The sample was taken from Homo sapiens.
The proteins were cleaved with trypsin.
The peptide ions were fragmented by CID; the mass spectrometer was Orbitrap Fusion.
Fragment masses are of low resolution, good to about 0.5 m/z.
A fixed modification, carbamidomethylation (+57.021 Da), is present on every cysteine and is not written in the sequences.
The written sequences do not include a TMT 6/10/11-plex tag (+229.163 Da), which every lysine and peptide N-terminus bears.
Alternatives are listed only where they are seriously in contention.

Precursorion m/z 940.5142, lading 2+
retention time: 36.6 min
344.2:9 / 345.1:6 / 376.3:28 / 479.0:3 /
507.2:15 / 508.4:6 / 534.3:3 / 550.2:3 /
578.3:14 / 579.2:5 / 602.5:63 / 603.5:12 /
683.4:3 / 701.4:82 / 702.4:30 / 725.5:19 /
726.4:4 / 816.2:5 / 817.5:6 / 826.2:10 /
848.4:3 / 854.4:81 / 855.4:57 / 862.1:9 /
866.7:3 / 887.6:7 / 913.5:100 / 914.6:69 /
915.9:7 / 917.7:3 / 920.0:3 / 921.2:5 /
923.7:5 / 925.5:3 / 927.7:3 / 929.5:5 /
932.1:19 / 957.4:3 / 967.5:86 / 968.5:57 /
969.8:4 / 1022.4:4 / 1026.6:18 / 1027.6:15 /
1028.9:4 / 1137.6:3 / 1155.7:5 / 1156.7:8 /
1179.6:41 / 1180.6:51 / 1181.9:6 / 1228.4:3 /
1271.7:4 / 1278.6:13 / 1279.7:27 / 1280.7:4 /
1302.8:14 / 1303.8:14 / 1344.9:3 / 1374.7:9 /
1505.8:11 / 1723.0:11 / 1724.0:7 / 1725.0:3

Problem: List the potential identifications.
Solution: NYAFEIPDVPEK - 99%

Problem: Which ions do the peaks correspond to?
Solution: 376.3 (y1 +K); 602.5 (y3 +PE); 701.4 (y4 +V); 913.5 (y6 +PD); 1026.6 (y7 +I); 1155.7 (y8 +E); 1302.8 (y9 +F); 344.2 (b1 +N); 507.2 (b2 +Y); 578.3 (b3 +A); 725.5 (b4 +F); 854.4 (b5 +E); 967.5 (b6 +I); 1179.6 (b8 +PD); 1278.6 (b9 +V); 683.4 (y4-H2O); 1137.6 (y8-H2O); 550.2 (a3); 508.4 (b2 iso1); 579.2 (b3 iso1); 603.5 (y3 iso1); 702.4 (y4 iso1); 726.4 (b4 iso1); 855.4 (b5 iso1); 914.6 (y6 iso1); 968.5 (b6 iso1); 1303.8 (y9 iso1)

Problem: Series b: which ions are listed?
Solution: b1, b2, b3, b4, b5, b6, b8 and b9.